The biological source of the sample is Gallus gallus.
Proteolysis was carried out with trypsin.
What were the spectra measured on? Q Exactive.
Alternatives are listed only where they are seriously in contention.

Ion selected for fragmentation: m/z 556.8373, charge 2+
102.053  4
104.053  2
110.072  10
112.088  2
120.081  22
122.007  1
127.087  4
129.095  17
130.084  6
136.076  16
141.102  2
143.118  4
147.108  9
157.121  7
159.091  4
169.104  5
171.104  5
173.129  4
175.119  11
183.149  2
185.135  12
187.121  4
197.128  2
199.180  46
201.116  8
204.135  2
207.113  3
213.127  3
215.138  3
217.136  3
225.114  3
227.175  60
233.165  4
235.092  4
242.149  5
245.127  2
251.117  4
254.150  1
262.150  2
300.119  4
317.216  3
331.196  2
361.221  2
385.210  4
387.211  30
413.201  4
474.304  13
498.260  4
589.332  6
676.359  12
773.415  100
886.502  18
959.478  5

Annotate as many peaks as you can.
immonium R-NH3: 112.088
y1: 175.119
a2: 199.180
b2: 227.175
y2-NH3: 245.127
y2: 262.150
int. PSD: 300.119
y3: 361.221
y7^2: 387.211
int. IPSD: 413.201
y4: 474.304
y5: 589.332
y6: 676.359
y7: 773.415
y8: 886.502

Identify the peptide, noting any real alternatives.
1. ILIPSDLVSR	0.99